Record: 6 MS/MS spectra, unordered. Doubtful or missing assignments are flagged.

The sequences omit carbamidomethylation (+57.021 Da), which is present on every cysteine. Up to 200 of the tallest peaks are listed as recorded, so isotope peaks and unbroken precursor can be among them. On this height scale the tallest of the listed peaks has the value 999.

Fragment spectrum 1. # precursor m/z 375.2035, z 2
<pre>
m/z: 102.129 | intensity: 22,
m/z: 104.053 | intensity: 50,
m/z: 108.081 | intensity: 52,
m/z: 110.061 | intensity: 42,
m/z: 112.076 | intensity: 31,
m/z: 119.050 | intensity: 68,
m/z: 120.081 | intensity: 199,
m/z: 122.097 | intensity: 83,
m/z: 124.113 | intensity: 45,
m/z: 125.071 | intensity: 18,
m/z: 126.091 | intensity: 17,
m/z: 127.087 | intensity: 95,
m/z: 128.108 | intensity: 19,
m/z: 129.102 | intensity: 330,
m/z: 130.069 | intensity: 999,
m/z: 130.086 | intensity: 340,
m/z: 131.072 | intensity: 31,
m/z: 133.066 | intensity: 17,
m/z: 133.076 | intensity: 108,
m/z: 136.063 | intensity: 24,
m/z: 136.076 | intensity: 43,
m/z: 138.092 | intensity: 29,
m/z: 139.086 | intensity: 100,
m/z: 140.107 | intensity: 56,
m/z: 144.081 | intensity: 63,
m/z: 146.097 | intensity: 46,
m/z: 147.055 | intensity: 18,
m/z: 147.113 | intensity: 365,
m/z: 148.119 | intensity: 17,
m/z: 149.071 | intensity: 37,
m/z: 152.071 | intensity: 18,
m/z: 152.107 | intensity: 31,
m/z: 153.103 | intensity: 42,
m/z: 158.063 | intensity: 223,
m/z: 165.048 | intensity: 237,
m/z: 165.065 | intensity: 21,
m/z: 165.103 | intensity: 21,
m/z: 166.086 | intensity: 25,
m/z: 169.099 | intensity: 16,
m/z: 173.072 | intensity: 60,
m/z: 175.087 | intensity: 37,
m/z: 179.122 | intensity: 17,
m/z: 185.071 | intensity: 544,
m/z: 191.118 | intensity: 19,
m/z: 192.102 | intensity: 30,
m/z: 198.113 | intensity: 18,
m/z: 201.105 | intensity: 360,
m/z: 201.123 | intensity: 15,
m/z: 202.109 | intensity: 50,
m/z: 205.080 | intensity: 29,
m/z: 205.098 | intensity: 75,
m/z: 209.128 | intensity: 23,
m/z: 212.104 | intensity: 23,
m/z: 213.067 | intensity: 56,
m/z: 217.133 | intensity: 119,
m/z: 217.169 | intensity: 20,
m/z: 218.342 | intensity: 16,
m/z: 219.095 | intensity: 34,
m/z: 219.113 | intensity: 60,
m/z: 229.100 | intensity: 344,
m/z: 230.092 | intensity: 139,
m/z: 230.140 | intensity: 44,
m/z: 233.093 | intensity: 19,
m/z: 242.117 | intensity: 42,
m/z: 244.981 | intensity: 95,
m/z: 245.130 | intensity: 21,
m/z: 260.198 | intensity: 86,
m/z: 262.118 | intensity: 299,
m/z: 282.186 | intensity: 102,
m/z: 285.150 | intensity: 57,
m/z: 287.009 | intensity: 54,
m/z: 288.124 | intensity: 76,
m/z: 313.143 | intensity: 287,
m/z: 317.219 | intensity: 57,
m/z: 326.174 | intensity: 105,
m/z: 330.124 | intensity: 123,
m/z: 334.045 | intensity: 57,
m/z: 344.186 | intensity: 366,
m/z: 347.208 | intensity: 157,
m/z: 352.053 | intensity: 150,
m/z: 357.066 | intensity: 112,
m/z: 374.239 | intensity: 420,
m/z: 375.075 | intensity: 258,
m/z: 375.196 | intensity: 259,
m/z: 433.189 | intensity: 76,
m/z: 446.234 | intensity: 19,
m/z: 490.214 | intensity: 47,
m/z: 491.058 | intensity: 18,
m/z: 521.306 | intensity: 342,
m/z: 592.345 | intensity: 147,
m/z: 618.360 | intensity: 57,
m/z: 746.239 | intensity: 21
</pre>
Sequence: (+26.02)-MAFGGLK
Est. probability: 90%
Modifications: an acetaldehyde adduct on the N-terminus
Matched intensity: 45%
Source protein: Cytochrome c isoform 1 (DASC09_016170, A0AAV5QI83)
Observed mass: 748.392 Da
Ions assigned: 104.053 [immonium M] | 120.081 [immonium F] | 129.102 [y1-H2O] | 130.069 [a1] | 130.086 [y1-NH3] | 131.072 [a1 isotope] | 147.113 [y1] | 158.063 [b1] | 191.118 [internal AF-CO] | 201.105 [a2] | 202.109 [a2 isotope] | 205.098 [internal FG] | 219.113 [internal AF] | 229.100 [b2] | 260.198 [y2] | 262.118 [internal FGG] | 317.219 [y3] | 433.189 [b4] | 490.214 [b5] | 521.306 [y5] | 592.345 [y6]

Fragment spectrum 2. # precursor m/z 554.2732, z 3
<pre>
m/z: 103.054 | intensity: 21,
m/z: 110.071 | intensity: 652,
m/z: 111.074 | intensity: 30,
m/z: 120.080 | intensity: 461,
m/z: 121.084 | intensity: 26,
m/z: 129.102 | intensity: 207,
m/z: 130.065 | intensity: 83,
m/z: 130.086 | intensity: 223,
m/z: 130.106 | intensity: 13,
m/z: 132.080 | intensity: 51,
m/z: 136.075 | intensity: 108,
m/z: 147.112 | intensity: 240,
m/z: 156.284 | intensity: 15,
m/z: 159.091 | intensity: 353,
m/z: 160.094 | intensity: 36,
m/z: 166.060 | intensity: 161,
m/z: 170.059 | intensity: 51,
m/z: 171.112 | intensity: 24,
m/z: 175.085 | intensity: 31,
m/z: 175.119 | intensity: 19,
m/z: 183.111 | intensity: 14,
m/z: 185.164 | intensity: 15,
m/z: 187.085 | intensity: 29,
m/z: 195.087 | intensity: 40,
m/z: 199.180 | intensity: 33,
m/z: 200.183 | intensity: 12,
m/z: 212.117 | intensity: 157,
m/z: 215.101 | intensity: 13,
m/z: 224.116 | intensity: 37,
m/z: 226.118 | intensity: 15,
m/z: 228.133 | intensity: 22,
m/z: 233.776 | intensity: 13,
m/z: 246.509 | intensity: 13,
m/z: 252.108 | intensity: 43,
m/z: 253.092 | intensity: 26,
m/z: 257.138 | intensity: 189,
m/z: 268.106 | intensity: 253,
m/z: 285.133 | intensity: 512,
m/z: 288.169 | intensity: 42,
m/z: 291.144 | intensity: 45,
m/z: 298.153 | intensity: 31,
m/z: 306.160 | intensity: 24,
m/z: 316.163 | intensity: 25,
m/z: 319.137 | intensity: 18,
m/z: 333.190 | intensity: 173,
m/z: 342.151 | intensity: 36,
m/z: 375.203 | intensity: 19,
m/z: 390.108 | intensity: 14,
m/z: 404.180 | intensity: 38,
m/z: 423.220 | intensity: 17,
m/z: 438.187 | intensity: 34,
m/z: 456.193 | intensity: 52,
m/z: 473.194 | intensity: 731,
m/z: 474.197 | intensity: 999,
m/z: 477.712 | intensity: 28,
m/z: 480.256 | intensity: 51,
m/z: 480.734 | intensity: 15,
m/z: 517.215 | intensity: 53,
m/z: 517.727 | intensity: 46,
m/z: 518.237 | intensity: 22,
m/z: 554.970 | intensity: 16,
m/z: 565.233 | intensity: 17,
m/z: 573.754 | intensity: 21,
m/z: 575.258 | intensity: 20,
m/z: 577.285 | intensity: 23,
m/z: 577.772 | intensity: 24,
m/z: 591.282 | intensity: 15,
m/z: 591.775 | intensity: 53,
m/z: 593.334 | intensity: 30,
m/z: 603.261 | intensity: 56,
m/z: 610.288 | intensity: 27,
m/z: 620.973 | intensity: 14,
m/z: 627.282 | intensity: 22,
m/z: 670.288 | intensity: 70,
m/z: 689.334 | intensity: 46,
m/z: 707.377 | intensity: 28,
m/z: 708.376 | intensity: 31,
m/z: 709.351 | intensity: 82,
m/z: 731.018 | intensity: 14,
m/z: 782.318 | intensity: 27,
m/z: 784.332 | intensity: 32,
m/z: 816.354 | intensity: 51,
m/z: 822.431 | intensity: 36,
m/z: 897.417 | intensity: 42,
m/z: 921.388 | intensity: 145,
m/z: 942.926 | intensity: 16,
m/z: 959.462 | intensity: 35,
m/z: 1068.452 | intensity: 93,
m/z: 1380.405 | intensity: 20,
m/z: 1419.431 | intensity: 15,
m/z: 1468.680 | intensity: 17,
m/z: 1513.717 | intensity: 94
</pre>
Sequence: FHGGGFVN(+0.98)HNLFWK
Est. probability: 65%
Close rivals: FHGGGFVNHN(+0.98)LFWK (25%)
Too few site-determining ions to place the modification firmly.
Source protein: Superoxide dismutase (DASC09_019920, A0AAV5QJ74)
Observed mass: 1659.798 Da
Ions assigned, assuming the first: 110.071 [immonium H] | 111.074 [immonium H isotope] | 120.080 [immonium F] | 121.084 [immonium F isotope] | 129.102 [y1-H2O] | 130.086 [y1-NH3] | 130.106 [y1-H2O isotope] | 147.112 [y1] | 159.091 [immonium W] | 160.094 [immonium W isotope] | 195.087 [internal HG] | 215.101 [internal VN(+0.98)] | 228.133 [internal NL] | 252.108 [internal HN] | 253.092 [internal N(+0.98)H] | 257.138 [a2] | 285.133 [b2] | 316.163 [y2-NH3] | 319.137 [internal GGGF] | 333.190 [y2] | 342.151 [b3] | 438.187 [b5-H2O] | 456.193 [b5] | 477.712 [b9 2+] | 480.256 [y3] | 591.282 [b11 2+] | 593.334 [y4] | 603.261 [b6] | 707.377 [y5] | 959.462 [y7] | 1068.452 [b10] | 1513.717 [y13]

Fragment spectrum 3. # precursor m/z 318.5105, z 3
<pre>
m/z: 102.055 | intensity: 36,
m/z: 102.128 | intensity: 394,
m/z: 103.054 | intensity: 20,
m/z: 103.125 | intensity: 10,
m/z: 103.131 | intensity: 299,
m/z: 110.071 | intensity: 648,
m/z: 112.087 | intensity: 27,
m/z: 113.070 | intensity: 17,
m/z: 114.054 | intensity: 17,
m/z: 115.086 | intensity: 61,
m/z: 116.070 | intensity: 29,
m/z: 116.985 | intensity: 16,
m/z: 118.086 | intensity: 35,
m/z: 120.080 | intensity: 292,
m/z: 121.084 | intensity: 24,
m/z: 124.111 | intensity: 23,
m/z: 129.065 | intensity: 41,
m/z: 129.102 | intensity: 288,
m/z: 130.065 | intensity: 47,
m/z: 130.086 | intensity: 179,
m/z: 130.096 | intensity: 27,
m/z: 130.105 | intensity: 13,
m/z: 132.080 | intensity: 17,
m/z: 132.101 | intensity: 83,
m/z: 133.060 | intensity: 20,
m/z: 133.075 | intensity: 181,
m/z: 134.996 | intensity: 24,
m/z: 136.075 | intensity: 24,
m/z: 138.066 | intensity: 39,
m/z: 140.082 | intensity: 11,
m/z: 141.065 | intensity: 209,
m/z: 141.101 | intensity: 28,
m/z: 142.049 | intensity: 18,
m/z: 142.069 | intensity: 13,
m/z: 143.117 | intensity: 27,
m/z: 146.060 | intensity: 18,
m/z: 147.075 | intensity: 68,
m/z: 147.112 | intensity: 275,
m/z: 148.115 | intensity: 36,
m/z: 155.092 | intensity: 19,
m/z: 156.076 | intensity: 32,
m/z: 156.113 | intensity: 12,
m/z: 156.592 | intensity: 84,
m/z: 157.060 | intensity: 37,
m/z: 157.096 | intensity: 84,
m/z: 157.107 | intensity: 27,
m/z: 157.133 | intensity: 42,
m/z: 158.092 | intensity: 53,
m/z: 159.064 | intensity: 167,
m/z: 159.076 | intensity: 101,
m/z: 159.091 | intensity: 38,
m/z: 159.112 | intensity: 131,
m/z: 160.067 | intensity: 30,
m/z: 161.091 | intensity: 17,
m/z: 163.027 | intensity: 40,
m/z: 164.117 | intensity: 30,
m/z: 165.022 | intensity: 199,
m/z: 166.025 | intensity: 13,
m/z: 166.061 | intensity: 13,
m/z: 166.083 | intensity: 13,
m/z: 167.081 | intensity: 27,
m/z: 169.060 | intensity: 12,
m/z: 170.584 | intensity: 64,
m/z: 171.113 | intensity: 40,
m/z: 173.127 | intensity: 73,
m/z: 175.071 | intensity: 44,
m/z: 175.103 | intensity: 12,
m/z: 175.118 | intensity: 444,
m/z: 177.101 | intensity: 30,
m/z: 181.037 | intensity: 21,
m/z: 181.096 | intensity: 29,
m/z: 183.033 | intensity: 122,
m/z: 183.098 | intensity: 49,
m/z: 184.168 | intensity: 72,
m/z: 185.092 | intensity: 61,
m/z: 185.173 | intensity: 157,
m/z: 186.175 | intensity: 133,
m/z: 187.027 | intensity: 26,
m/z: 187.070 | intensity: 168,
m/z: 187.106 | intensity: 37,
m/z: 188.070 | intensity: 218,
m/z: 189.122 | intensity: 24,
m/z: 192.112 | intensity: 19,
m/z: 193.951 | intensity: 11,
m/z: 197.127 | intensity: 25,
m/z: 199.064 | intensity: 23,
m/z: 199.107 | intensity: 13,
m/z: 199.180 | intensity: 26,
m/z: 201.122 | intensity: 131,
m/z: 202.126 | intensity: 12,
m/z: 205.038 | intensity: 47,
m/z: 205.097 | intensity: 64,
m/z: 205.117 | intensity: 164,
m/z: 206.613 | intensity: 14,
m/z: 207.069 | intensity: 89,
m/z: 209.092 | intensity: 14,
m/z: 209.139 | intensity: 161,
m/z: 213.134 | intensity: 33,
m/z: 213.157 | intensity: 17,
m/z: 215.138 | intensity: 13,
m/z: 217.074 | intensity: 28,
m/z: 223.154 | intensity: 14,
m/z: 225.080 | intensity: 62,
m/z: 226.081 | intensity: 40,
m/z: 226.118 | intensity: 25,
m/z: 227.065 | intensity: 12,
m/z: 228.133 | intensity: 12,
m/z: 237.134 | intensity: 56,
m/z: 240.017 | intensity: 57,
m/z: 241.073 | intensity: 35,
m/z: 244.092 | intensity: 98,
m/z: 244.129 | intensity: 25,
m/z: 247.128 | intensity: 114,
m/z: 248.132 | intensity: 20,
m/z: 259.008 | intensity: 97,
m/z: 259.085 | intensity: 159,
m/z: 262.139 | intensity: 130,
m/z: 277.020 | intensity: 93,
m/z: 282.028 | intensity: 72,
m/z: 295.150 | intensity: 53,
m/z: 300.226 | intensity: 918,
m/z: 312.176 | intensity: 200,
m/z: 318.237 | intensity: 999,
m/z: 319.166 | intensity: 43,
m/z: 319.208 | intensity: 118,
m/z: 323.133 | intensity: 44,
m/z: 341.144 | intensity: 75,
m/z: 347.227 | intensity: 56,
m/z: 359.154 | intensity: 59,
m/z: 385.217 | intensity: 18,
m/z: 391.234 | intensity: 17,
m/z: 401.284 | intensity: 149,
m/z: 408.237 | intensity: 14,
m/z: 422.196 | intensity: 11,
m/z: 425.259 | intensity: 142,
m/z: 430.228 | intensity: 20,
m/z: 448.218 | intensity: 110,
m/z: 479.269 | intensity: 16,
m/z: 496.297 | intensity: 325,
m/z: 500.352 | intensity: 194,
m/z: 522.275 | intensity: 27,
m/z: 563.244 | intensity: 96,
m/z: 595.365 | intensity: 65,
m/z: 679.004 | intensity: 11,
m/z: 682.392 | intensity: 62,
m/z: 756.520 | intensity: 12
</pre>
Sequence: PSSSVALHR
Est. probability: 99%
Modifications: none
Matched intensity: 20%
Source protein: 26S proteasome regulatory subunit 6B homolog (DASC09_022600, A0AAV5QKA2)
Observed mass: 952.510 Da
Ions assigned: 110.071 [immonium H] | 112.087 [immonium R-NH3] | 156.592 [y2 2+] | 157.096 [a2] | 157.107 [y1-H2O] | 158.092 [y1-NH3] | 167.081 [b2-H2O] | 175.118 [y1] | 185.092 [b2] | 213.134 [y3 2+] | 244.129 [a3] | 295.150 [y2-NH3] | 312.176 [y2] | 341.144 [b4-H2O] | 359.154 [b4] | 385.217 [y7 2+] | 408.237 [y3-NH3] | 425.259 [y3] | 479.269 [y4-NH3] | 496.297 [y4] | 595.365 [y5] | 682.392 [y6]

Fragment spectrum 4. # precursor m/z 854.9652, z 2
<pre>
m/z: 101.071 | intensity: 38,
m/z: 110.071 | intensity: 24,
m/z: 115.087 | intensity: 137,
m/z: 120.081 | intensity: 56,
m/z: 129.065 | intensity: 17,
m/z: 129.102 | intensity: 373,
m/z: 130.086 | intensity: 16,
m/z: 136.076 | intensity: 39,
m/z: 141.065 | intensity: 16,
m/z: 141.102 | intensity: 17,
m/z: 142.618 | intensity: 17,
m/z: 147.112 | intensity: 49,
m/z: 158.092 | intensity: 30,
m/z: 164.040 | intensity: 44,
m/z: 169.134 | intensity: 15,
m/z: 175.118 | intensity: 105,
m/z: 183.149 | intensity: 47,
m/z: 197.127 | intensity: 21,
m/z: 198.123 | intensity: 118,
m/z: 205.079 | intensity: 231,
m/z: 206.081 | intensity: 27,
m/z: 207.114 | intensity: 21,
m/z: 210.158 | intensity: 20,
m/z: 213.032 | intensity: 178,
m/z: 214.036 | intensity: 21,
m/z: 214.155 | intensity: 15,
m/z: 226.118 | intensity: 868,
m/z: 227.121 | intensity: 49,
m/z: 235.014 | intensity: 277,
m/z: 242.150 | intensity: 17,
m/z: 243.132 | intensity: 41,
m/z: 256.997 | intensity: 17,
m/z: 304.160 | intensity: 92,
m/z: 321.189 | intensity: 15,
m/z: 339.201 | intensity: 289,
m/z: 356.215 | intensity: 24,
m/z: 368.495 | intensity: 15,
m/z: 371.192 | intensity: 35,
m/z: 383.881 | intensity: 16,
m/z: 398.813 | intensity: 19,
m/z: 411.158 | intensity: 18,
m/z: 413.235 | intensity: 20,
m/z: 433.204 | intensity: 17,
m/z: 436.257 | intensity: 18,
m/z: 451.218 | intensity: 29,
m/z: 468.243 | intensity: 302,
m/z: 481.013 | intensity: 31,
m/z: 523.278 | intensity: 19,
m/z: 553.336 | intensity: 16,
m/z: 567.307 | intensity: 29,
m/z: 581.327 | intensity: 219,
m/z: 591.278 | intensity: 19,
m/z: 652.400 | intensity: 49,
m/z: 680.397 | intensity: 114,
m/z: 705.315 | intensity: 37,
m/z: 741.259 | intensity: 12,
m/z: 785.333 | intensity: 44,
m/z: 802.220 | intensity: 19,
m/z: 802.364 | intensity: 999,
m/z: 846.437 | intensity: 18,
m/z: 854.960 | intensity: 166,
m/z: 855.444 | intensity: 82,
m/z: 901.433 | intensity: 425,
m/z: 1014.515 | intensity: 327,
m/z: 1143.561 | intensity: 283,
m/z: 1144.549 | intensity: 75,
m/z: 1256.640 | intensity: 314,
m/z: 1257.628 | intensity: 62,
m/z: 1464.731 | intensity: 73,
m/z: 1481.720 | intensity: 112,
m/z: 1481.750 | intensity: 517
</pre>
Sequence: KVPQLEIVPNSAEER
Est. probability: 99%
Modifications: none
Matched intensity: 71%
Source protein: Alpha-S1-casein (CSN1S1, P02662)
Observed mass: 1707.916 Da
Ions assigned: 101.071 [immonium Q] | 158.092 [y1-NH3] | 169.134 [internal VP-CO] | 175.118 [y1] | 197.127 [internal VP] | 198.123 [internal PQ-CO] | 210.158 [b2-H2O] | 214.155 [internal QL-CO] | 226.118 [internal PQ] | 227.121 [internal PQ isotope] | 242.150 [internal QL] | 243.132 [internal LE] | 304.160 [y2] | 339.201 [internal PQL] | 356.215 [internal LEI] | 371.192 [internal QLE] | 433.204 [y3] | 436.257 [b4-NH3] | 451.218 [y8 2+] | 468.243 [internal PQLE] | 581.327 [internal PQLEI] | 680.397 [internal PQLEIV] | 705.315 [y6] | 785.333 [y7-NH3] | 802.364 [y7] | 854.960 [prec 2+] | 901.433 [y8] | 1014.515 [y9] | 1143.561 [y10] | 1256.640 [y11] | 1464.731 [y13-NH3] | 1481.750 [y13]

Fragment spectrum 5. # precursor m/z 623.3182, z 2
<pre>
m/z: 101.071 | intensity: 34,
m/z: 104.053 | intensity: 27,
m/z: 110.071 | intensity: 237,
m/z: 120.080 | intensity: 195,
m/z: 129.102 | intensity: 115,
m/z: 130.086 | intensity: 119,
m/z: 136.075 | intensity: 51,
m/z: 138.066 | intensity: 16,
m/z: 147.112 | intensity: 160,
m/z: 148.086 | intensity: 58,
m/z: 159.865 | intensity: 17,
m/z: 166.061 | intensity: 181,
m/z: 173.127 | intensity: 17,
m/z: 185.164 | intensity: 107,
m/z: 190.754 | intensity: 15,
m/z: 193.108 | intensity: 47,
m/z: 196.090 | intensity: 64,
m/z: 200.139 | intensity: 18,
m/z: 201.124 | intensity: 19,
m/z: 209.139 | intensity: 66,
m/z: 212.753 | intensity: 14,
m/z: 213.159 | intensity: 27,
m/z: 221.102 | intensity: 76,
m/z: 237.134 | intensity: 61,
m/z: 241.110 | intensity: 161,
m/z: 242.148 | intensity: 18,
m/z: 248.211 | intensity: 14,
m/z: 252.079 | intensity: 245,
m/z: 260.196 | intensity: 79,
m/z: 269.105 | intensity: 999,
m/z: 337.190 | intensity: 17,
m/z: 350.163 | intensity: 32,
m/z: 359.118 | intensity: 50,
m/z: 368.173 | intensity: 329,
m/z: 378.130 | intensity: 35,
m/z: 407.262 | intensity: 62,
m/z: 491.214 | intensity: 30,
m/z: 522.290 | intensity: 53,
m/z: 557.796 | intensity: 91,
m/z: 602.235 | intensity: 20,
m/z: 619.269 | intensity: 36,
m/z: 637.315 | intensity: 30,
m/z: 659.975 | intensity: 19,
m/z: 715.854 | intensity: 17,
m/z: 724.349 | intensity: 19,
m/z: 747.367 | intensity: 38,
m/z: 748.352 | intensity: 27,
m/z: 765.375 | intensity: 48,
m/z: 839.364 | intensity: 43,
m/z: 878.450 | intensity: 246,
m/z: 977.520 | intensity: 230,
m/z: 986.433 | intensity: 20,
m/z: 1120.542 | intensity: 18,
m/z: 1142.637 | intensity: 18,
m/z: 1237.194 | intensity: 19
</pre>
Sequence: unassigned
Observed mass: 1244.622 Da

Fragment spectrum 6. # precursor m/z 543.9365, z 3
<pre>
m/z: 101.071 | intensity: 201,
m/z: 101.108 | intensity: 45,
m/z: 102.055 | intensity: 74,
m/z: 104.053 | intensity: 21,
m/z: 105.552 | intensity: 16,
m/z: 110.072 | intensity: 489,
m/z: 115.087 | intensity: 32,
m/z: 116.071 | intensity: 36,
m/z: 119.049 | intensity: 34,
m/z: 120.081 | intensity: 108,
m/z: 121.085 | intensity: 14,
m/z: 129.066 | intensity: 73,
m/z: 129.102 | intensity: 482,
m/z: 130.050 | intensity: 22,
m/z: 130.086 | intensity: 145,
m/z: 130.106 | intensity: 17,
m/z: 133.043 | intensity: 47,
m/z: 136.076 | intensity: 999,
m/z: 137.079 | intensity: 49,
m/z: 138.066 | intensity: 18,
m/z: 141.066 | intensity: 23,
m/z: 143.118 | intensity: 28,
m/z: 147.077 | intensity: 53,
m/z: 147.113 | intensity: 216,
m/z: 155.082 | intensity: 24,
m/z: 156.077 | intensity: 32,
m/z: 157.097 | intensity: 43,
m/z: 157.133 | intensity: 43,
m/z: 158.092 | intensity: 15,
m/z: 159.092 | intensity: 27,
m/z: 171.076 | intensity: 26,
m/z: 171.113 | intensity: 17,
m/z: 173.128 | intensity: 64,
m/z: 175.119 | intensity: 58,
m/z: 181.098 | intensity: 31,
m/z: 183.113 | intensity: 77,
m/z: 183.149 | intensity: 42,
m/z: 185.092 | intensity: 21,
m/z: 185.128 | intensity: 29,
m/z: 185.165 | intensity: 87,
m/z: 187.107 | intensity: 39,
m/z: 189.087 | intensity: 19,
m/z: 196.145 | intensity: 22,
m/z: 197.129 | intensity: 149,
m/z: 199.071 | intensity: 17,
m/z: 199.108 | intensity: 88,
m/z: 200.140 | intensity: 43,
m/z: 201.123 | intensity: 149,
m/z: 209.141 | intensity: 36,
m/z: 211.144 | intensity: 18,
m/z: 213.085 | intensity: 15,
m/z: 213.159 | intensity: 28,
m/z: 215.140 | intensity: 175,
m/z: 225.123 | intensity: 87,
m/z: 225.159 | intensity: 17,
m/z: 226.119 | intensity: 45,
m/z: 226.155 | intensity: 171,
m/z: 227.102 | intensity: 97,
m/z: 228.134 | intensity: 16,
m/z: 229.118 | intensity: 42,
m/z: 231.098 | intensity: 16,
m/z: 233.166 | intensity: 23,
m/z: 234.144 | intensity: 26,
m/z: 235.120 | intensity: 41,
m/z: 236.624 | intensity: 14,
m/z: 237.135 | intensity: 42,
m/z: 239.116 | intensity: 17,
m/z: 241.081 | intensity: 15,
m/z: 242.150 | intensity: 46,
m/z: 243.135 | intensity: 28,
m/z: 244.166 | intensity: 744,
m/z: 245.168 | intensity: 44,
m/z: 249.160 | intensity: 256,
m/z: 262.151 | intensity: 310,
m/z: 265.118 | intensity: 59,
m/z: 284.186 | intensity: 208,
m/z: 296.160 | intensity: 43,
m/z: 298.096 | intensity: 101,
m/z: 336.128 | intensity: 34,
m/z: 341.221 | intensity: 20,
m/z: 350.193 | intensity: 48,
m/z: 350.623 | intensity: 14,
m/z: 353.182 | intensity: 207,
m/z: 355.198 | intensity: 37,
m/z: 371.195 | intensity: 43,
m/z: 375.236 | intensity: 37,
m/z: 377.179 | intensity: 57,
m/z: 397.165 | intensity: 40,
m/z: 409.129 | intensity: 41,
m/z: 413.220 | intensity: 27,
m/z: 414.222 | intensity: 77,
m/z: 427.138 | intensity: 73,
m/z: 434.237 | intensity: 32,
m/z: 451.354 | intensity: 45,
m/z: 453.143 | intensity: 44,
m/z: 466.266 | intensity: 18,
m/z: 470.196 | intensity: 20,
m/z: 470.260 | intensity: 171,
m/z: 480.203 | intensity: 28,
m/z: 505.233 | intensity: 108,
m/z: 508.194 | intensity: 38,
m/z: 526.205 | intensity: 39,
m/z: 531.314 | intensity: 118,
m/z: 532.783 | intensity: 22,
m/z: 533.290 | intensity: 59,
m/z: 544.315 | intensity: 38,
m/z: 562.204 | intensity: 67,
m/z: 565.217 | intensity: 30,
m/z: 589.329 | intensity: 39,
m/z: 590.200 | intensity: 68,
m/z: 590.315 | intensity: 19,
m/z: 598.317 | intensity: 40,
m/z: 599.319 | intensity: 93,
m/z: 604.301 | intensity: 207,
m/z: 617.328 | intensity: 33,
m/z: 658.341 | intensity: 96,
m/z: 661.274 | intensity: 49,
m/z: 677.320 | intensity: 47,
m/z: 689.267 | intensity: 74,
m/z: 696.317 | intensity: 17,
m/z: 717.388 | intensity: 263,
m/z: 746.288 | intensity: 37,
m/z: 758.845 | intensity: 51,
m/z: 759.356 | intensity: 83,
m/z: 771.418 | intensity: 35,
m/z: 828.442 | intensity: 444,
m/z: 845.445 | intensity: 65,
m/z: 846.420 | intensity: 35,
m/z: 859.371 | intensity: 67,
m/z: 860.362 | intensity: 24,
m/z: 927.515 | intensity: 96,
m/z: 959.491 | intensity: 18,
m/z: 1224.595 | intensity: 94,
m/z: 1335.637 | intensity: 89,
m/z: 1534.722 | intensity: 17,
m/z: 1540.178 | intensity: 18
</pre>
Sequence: unassigned
Observed mass: 1628.788 Da

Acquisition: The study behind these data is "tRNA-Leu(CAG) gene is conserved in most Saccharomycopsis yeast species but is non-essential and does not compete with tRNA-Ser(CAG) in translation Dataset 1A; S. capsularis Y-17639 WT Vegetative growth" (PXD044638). Origin (species): Saccharomycopsis capsularis. The digestion used trypsin. Recorded on Q Exactive. These are deconvoluted peaks, so an ion of higher charge, the precursor included, can appear at its 1+ m/z.